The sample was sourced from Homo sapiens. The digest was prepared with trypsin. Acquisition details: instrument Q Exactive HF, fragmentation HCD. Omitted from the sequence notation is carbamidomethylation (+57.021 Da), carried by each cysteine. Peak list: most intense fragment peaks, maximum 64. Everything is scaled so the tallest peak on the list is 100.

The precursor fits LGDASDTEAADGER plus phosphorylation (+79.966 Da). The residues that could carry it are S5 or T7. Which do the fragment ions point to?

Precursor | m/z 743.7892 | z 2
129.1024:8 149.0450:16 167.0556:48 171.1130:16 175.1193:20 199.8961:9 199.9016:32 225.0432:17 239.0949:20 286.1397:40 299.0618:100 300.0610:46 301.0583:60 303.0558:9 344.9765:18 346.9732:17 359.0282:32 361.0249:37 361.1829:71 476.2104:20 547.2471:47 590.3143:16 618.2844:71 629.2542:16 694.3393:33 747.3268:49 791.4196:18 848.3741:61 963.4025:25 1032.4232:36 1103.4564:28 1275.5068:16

With the modification at S5, the peptide reads LGDAS[Phospho]DTEAADGER. Evidence: y8 at 848.3741 and y9 at 963.4025. Fits S5. Does not fit T7.

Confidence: firm
Matched peaks: 171.1130: b2 | 175.1193: y1 | 286.1397: b3 | 361.1829: y3 | 476.2104: y4 | 547.2471: y5 | 618.2844: y6 | 747.3268: y7 | 848.3741: y8 | 963.4025: y9 | 1032.4232: y10-H3PO4 | 1103.4564: y11-H3PO4 | 1275.5068: y13-H3PO4